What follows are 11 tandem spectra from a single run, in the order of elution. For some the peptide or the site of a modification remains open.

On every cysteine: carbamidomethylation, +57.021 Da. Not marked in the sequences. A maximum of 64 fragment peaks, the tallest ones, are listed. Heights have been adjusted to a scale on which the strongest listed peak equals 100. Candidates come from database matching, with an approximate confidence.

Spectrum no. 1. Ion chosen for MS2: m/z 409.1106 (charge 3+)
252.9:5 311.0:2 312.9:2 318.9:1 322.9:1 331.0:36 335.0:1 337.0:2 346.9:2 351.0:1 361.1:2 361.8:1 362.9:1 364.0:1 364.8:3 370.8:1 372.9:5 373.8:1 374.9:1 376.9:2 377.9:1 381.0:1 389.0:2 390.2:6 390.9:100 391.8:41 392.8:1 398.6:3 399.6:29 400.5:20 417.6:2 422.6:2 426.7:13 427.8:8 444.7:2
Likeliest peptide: no reliable match

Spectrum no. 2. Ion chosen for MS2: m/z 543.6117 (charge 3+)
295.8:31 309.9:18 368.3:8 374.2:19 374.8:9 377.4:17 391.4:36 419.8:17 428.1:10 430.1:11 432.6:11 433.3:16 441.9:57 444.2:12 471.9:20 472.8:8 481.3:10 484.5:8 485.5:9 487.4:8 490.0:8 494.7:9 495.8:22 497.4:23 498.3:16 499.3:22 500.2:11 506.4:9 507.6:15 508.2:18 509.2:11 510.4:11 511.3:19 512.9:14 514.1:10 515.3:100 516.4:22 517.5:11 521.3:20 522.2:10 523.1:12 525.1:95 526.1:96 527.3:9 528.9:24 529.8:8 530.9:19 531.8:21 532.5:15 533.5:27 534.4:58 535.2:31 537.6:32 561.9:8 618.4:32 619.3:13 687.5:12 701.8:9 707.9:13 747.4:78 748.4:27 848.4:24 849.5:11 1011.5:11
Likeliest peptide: LRNPHYTPELCTK [75%]; none of these [25%]
Annotation: 309.9 = b5 2+; 374.2 = y6 2+; 391.4 = b6 2+; 441.9 = b7 2+; 481.3 = b4; 506.4 = y8 2+; 521.3 = y4; 537.6 = p-H2O 3+; 618.4 = b5; 619.3 = b5 M+1; 747.4 = y6; 748.4 = y6 M+1; 848.4 = y7; 849.5 = y7 M+1; 1011.5 = y8

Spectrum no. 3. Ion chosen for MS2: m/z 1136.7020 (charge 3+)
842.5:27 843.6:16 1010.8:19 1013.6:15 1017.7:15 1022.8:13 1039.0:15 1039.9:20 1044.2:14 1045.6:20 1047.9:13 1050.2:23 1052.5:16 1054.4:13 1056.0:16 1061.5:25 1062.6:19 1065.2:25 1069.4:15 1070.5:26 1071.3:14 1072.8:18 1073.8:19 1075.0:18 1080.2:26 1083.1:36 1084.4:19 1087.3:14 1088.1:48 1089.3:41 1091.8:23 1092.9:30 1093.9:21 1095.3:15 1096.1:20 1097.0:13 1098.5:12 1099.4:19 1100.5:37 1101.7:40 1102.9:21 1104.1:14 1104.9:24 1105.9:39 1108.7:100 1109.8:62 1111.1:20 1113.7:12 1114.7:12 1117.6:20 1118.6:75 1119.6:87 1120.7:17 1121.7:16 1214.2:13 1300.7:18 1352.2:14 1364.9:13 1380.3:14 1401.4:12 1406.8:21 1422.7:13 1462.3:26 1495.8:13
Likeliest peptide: no reliable match

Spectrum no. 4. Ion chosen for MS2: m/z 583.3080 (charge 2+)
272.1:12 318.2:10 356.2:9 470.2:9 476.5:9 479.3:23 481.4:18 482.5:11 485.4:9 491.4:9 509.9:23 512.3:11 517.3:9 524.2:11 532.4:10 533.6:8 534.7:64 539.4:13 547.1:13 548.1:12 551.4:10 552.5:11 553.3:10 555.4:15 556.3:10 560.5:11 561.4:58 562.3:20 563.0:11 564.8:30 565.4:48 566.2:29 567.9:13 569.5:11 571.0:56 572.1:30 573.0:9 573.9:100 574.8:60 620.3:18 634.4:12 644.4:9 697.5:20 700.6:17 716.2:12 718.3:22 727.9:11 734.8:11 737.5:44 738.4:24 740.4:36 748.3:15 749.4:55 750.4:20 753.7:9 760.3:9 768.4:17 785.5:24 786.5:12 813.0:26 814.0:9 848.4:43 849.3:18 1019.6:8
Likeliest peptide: FGIVDEETKK [70%]; none of these [30%]
Annotation: 318.2 = b3; 481.4 = y8 2+; 509.9 = y9 2+; 532.4 = b5; 573.9 = p-H2O 2+; 634.4 = y5; 749.4 = y6; 750.4 = y6 M+1; 848.4 = y7; 849.3 = y7 M+1; 1019.6 = b9

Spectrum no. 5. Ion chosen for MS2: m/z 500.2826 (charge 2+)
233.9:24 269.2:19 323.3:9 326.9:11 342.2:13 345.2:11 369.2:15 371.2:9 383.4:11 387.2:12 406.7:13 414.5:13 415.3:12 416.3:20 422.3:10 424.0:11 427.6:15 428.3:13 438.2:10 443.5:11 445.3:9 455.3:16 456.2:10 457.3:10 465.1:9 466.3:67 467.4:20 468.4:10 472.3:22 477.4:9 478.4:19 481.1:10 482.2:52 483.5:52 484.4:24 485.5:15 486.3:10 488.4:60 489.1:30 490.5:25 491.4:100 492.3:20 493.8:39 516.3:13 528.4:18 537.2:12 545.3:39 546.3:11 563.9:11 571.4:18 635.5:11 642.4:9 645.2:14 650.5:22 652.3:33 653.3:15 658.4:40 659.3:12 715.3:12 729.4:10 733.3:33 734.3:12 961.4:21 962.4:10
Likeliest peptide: VGNALEAGLR [95%]
Mass error: -0.2 ppm | Source protein: Amidohydrolase-related domain-containing protein (CHLRE_02g147700v5, A0A2K3E3L6) | Residues: 447-456 | Protein's organism: Chlamydomonas reinhardtii | Order taken from the database: V1-G2, G8-R10
Annotation: 342.2 = b4; 345.2 = y3; 416.3 = y4; 422.3 = y8 2+; 438.2 = b5-NH3; 455.3 = b5; 491.4 = p-H2O 2+; 545.3 = y5; 546.3 = y5 M+1; 658.4 = y6; 659.3 = y6 M+1; 729.4 = y7

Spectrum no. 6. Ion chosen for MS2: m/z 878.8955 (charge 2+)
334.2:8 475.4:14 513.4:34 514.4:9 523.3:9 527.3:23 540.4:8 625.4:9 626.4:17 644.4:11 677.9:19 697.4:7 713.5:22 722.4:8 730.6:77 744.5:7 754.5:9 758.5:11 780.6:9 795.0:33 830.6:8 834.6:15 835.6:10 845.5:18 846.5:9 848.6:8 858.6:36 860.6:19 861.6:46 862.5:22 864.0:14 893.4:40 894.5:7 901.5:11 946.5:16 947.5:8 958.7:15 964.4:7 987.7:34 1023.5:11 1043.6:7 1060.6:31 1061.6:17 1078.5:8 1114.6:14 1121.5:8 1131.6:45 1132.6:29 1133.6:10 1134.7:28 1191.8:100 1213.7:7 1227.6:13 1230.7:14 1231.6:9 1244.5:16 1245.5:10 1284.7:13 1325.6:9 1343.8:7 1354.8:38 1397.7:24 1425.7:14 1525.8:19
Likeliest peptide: no reliable match

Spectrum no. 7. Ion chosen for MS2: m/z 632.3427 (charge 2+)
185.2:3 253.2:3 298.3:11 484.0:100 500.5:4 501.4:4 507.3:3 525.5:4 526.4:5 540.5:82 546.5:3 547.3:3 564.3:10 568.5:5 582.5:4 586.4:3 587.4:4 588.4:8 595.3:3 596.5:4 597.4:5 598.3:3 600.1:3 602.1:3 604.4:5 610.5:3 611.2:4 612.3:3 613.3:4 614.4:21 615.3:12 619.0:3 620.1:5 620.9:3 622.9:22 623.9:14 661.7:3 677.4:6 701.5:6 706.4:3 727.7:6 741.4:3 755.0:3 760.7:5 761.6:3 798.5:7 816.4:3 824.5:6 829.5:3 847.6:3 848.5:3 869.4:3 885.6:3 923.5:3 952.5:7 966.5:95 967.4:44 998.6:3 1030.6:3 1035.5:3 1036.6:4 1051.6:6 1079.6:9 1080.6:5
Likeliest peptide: AILPYCQALSK [90%]
Mass error: +1.2 ppm | Order taken from the database: A1-I2, Q7-L9, S10-K11
Annotation: 185.2 = b2; 298.3 = b3; 484.0 = y8 2+; 540.5 = y9 2+; 546.5 = y5; 706.4 = y6; 829.5 = b7-NH3; 869.4 = y7; 966.5 = y8; 967.4 = y8 M+1; 1030.6 = b9; 1079.6 = y9; 1080.6 = y9 M+1

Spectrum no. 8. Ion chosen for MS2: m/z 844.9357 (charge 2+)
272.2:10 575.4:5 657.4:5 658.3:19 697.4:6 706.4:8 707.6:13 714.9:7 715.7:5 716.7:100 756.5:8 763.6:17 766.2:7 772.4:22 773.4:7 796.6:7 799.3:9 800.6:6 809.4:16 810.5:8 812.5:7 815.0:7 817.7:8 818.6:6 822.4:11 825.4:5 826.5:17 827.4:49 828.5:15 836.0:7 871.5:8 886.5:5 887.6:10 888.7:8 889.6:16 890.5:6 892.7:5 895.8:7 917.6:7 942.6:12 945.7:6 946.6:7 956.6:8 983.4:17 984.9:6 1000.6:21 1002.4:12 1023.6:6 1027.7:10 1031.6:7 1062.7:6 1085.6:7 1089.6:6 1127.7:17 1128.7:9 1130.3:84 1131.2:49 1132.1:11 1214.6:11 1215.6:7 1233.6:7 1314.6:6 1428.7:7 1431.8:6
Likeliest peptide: TGVPTGSFAVNPVTGER [95%]
Mass error: +2.3 ppm | Source protein: leucine--tRNA ligase (CHLRE_13g578451v5, A0A2K3D070) | Residues: 394-410 | Protein's organism: Chlamydomonas reinhardtii | Order taken from the database: T1-G2, P4-T5, G6-S7, P12-R17
Annotation: 658.3 = y6; 707.6 = y14-H2O 2+; 716.7 = y14 2+; 766.2 = y15 2+; 772.4 = y7; 773.4 = y7 M+1; 836.0 = p-H2O 2+; 871.5 = y8; 889.6 = a10; 917.6 = b10; 942.6 = y9; 1031.6 = b11; 1089.6 = y10; 1233.6 = y12; 1431.8 = y14

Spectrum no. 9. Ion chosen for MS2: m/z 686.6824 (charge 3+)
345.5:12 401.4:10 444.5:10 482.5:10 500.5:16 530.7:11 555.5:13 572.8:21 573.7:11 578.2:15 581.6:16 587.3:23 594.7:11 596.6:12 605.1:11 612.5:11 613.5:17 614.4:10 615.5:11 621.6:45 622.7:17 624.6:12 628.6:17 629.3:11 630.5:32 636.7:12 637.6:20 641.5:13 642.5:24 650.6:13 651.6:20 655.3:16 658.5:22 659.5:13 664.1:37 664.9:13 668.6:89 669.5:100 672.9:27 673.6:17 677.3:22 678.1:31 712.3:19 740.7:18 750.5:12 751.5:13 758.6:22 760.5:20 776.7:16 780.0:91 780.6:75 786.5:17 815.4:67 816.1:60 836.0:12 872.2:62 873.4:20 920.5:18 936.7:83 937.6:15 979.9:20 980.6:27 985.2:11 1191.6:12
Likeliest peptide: no peptide assigned

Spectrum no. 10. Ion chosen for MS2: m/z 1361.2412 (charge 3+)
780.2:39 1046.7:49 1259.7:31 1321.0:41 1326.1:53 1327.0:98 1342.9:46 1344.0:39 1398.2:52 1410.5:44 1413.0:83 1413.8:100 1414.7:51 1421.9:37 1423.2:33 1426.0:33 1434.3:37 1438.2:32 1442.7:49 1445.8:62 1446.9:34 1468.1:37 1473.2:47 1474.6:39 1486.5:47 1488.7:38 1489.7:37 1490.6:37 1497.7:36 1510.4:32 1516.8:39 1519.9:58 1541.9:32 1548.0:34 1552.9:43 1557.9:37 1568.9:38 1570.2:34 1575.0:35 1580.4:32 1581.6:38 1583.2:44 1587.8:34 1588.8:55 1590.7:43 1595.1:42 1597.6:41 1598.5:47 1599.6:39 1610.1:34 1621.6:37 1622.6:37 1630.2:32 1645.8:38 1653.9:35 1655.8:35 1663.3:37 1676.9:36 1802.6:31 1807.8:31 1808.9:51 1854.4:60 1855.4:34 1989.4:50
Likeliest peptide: no confident match

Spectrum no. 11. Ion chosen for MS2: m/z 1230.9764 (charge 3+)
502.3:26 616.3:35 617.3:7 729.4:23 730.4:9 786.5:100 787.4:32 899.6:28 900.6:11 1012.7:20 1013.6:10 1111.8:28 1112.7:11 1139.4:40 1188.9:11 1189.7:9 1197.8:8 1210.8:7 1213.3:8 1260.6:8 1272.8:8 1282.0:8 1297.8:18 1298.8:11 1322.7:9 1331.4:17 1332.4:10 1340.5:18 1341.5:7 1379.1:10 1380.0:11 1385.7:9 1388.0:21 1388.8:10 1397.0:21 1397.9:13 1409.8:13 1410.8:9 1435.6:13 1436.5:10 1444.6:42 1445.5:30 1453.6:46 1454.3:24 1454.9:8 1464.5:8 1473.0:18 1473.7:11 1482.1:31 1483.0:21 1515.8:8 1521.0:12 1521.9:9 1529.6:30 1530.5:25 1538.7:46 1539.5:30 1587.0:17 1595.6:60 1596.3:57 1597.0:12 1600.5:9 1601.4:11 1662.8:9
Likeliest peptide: GVVDYLTSVGLKQDEICNMASISVVLLGLNPETR [90%]
Mass error: +1.8 ppm | Source protein: Uncharacterized protein (CHLRE_16g651550v5, A8J9F6) | Residues: 114-147 | Protein's organism: Chlamydomonas reinhardtii | Order taken from the database: G1-I22, P31-R34
Annotation: 502.3 = y4; 616.3 = y5; 617.3 = y5 M+1; 729.4 = y6; 730.4 = y6 M+1; 786.5 = y7; 787.4 = y7 M+1; 899.6 = y8; 900.6 = y8 M+1; 1012.7 = y9; 1013.6 = y9 M+1; 1111.8 = y10; 1112.7 = y10 M+1; 1188.9 = b22-H2O 2+; 1197.8 = b22 2+; 1210.8 = y11; 1297.8 = y12; 1298.8 = y12 M+1; 1331.4 = b25-H2O 2+; 1340.5 = b25 2+; 1388.0 = b26-H2O 2+; 1397.0 = b26 2+; 1444.6 = b27-H2O 2+; 1453.6 = b27 2+; 1482.1 = b28 2+; 1529.6 = b29-H2O 2+; 1538.7 = b29 2+; 1595.6 = b30 2+

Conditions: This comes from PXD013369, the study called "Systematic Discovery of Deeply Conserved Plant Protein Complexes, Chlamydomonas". Material from Chlamydomonas reinhardtii was analysed. Experimental condition: run type: fraction series; material: whole cells; fraction: 50. Digestion protease: trypsin. Ions fragmented via CID. Low-resolution MS/MS; allow 0.5 m/z on fragment masses.